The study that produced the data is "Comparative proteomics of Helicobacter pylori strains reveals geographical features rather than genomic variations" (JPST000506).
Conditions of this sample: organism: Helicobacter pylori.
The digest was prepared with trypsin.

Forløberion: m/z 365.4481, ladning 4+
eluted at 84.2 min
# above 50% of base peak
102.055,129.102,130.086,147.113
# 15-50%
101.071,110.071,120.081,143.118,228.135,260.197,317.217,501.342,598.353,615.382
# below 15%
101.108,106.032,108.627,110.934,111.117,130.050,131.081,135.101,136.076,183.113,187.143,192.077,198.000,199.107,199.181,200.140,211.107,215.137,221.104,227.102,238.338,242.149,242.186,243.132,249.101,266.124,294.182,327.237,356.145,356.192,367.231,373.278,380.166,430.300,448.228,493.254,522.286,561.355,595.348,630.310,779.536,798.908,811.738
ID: (cam)-AHNIHTPEELLK, tentative; else AH(cam)NIHTPEELLK, speculative
The peaks do not settle the modification site.
Neutral mass: 1457.763 Da
Annotated peaks (first sequence): 101.071 (a1), 101.108 (immonium K), 102.055 (immonium E), 110.071 (immonium H), 129.102 (y1-H2O), 130.086 (y1-NH3), 147.113 (y1), 187.143 (y3^2), 242.186 (y2-H2O), 260.197 (y2), 266.124 (b2), 356.145 (int. PEE), 373.278 (y3), 380.166 (b3), 493.254 (b4), 630.310 (b5)